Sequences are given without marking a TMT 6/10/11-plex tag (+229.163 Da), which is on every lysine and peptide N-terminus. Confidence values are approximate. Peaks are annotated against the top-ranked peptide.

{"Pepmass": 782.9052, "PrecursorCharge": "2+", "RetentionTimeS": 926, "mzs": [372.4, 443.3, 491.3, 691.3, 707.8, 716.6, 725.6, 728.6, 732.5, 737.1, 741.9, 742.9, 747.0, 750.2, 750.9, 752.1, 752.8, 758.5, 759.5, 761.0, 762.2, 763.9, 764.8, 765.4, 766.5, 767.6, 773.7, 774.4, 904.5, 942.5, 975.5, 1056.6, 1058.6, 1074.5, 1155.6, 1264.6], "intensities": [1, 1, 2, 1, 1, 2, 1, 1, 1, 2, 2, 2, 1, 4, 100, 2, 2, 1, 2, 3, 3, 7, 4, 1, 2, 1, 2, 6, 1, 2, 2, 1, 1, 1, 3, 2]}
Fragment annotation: y4+ = 491.3, b10+ = 1074.5
Best hit: AAAM(ox)AAAAAETSQR
Probability: 0.90
Also possible: none
Modifications: oxidation on M4
Molecular formula: C60[13C]4H110N19[15N]O23S
Intensity explained: 2%
Cleavages seen: 1 of 13
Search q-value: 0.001
Protein: NEDD4 family-interacting protein 2 (NDFIP2, Q9NV92)
Location: 194-207

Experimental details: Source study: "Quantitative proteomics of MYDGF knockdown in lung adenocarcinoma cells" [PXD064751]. Taxon: Homo sapiens. Protease for the digest: trypsin. The instrument in this experiment was Orbitrap Fusion Lumos; ions were fragmented by CID. MS2 resolution: low (0.5 m/z tolerance).